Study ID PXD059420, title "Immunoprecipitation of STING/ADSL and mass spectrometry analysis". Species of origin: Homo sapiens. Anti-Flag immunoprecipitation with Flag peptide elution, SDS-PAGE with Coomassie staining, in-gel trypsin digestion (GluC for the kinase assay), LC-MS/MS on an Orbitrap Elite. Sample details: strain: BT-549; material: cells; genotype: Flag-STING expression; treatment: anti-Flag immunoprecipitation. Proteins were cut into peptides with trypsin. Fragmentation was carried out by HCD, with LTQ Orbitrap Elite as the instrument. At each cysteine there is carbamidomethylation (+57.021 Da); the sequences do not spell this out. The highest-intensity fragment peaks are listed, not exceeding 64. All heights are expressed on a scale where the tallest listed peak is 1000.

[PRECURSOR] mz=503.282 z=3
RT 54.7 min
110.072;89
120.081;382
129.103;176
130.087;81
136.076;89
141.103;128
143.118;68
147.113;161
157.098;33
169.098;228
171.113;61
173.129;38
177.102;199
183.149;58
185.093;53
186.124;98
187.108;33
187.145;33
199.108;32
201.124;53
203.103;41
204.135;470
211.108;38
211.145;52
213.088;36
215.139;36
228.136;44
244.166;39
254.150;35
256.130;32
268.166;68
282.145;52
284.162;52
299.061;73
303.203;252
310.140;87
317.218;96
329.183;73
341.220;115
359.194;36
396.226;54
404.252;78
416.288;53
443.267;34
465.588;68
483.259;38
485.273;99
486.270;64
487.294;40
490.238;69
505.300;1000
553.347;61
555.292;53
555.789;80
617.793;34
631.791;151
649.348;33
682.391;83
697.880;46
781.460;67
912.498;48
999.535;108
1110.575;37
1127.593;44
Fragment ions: 110.072: immonium H | 120.081: immonium F | 129.103: y1-H2O | 130.087: y1-NH3 | 147.113: y1 | 183.149: a2 | 211.145: b2 | 268.166: y4++ | 465.588: y11+++ | 649.348: y10++ | 682.391: y5 | 697.880: y11++ | 912.498: y7-H2O
Potential peptides:
  IPTH[Oxidation]LFTFIQFK - unlikely
  LTRHMKTHGQIGK isolated at M+1 - unlikely
Measured neutral mass: 1506.824 Da